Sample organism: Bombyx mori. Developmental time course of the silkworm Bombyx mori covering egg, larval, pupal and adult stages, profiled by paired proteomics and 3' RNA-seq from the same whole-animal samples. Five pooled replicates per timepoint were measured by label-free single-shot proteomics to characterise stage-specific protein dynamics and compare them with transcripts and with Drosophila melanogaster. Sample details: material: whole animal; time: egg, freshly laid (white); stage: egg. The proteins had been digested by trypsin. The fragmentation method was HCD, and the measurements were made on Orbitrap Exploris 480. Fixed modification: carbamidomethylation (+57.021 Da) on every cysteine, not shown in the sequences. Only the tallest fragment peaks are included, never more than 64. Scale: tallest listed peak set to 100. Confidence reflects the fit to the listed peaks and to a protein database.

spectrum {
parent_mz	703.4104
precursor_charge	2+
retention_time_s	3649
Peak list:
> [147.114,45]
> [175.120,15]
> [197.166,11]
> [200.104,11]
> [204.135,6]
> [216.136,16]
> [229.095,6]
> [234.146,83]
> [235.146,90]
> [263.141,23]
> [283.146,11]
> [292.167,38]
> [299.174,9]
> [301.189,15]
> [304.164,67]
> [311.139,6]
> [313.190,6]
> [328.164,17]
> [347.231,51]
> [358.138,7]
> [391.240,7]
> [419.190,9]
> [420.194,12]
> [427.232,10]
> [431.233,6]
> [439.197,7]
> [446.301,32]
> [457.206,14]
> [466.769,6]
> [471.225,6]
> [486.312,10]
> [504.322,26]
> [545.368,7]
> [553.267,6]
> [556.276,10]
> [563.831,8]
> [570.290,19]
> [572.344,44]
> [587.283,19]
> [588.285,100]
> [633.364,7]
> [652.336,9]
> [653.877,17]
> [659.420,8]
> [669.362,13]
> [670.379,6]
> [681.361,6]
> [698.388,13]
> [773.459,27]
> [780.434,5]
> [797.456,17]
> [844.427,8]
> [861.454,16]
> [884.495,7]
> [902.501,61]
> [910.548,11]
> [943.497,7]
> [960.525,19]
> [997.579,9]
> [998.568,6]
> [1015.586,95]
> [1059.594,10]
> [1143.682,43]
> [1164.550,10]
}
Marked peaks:
m/z 1015.59: y9
m/z 235.15: a2
m/z 234.15: y2
m/z 902.50: y8
m/z 347.23: y3
m/z 147.11: y1
m/z 572.34: y10^2
m/z 1143.68: y10
m/z 292.17: YK internal
m/z 446.30: y4
m/z 773.46: y7
m/z 504.32: b4
m/z 263.14: b2
m/z 960.53: b8
m/z 328.16: NNV internal
m/z 653.88: y11^2
m/z 216.14: y2-18
m/z 861.45: b7
m/z 457.21: ENNV internal
m/z 486.31: b4-18
m/z 1059.59: b9
m/z 427.23: NNVV internal
m/z 997.58: y9-18
m/z 844.43: b7-17
m/z 659.42: y6
m/z 563.83: y10-17^2
m/z 358.14: ENN internal
m/z 943.50: b8-17
m/z 545.37: y5
m/z 884.50: y8-18
m/z 633.36: b5
m/z 391.24: b3
m/z 998.57: y9-17
m/z 313.19: NVV internal
m/z 229.10: NN internal
m/z 471.23: LENN internal
m/z 431.23: b7^2
Best candidate: VYKLENNVVLSK - 99%
Modified residues: none | Elemental formula: C64H108N16O19 | Theoretical neutral mass: 1404.7977 Da | Precursor mass error: +6.1 ppm | Backbone bonds with an ion: 11 of 11 | Measured neutral mass: 1404.806 Da